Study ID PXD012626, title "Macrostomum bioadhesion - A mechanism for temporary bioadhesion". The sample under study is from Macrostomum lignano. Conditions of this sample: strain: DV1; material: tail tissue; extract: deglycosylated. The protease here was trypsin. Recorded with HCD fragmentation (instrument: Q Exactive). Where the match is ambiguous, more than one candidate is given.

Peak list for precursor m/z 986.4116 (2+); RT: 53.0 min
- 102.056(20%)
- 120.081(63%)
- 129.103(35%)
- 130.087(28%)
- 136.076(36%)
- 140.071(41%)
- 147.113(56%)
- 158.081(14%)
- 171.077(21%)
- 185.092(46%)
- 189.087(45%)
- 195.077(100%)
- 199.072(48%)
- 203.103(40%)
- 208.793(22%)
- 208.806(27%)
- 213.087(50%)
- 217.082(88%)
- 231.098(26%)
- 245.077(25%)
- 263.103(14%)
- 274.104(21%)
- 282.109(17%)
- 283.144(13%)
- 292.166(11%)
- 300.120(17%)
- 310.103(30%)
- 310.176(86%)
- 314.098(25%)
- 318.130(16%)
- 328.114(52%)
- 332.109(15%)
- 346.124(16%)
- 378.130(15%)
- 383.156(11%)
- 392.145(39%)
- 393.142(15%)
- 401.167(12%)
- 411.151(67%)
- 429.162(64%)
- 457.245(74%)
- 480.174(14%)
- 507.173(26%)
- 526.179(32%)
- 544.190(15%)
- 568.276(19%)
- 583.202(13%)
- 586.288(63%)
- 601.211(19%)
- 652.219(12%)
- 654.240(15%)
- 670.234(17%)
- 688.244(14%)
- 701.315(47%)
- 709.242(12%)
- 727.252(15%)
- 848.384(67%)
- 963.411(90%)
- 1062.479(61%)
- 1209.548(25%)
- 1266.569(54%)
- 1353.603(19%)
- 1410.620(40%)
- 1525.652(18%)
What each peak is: 147.11 -> y1 +K, 310.18 -> y2 +Y, 457.25 -> y3 +F, 586.29 -> y4 +E, 701.32 -> y5 +D, 848.38 -> y6 +F, 963.41 -> y7 +D, 1062.48 -> y8 +V, 1209.55 -> y9 +F, 1266.57 -> y10 +G, 1353.60 -> y11 +S, 1410.62 -> y12 +G, 1525.65 -> y13 +D, 231.10 -> b2 +ET, 346.12 -> b3 +D, 129.10 -> y1-H2O, 130.09 -> y1-NH3, 292.17 -> y2-H2O, 568.28 -> y4-H2O, 213.09 -> b2-H2O, 328.11 -> b3-H2O, 429.16 -> b4-H2O, 544.19 -> b5-H2O, 601.21 -> b6-H2O, 688.24 -> b7-H2O, 102.06 -> a1, 203.10 -> a2, 318.13 -> a3, 189.09 -> TD-CO internal, 199.07 -> TD-H2O internal, 217.08 -> TD internal, 245.08 -> DE internal, 263.10 -> DF internal, 274.10 -> TDG internal, 314.10 -> DTD-H2O internal, 332.11 -> DTD internal, 378.13 -> DFD internal, 392.15 -> FDE internal, 507.17 -> DFDE internal, 120.08 -> Imm-F, 136.08 -> Imm-Y
Peptide: ETDTDGSGFVDFDEFYK
Assignment confidence: 0.99
Lower-ranked matches: none
Precursor neutral mass: 1970.809 Da
Order taken from the database: E1-T2